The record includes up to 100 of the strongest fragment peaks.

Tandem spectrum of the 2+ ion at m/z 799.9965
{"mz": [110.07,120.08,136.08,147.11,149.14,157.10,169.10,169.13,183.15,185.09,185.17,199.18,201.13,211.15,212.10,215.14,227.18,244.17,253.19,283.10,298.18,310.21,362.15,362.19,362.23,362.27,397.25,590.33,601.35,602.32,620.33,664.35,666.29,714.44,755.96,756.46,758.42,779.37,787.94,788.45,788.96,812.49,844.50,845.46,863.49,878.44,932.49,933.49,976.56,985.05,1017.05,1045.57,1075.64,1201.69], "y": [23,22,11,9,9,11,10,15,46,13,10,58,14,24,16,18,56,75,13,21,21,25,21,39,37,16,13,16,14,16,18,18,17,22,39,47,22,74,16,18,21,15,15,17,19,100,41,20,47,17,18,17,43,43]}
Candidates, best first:
- ILSPIVLTIEYIPK (prob. 90%)
Modified residues: none | Molecular formula: C78H131N15O20 | Error: +5.6 ppm | Matched intensity: 27% | Cleavages seen: 6 of 13 | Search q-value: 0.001 | Species: Dictyostelium discoideum | Observed mass: 1597.978 Da
Identified fragments:
m/z 244.17: y2
m/z 199.18: a2
m/z 227.18: b2
m/z 976.56: y8
m/z 1075.64: y9
m/z 310.21: internal PIV
m/z 298.18: internal LSP
m/z 863.49: y7
m/z 397.25: internal SPIV
m/z 136.08: imm Y
m/z 147.11: y1

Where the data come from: The sample is from Dictyostelium discoideum. Peptides were produced with trypsin as the protease. Data were collected with HCD fragmentation on Q Exactive.